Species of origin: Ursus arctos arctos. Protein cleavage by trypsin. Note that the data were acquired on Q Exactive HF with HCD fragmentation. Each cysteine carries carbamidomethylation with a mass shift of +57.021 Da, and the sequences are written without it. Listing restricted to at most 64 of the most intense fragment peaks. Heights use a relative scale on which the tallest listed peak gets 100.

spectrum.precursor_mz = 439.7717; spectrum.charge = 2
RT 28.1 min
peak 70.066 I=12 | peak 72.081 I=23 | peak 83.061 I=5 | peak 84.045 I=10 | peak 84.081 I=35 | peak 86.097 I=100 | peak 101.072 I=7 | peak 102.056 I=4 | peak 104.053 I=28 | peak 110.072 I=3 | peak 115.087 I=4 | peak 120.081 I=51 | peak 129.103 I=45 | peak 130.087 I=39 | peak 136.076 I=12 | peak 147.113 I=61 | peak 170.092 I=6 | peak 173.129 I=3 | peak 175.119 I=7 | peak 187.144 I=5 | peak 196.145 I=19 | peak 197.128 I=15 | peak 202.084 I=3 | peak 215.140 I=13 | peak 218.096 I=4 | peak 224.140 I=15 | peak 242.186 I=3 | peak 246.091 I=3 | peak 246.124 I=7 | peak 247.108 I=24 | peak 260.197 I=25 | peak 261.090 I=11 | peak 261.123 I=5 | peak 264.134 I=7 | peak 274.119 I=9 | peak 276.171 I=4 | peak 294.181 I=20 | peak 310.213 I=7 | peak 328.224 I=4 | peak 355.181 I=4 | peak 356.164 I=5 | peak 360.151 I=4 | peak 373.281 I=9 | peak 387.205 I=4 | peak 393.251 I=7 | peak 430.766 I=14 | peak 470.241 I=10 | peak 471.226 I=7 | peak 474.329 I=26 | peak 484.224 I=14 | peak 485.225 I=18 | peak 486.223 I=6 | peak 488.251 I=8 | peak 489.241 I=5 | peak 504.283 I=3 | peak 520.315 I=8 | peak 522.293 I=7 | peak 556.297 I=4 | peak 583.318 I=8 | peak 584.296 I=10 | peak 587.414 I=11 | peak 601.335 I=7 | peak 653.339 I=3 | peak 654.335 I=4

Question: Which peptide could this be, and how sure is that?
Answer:
1. QYITLLK (confident, 99%)

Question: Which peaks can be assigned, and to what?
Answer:
84.045: immonium Q-NH3
84.081: immonium K-NH3
86.097: immonium L/I
101.072: a1
129.103: y1-H2O
130.087: y1-NH3
136.076: immonium Y
147.113: y1
242.186: y2-H2O
260.197: y2
264.134: a2
274.119: b2-H2O
310.213: int ITL-H2O
328.224: int ITL
373.281: y3
387.205: b3-H2O
430.766: precursor-H2O²⁺
474.329: y4
488.251: b4-H2O
587.414: y5
601.335: b5-H2O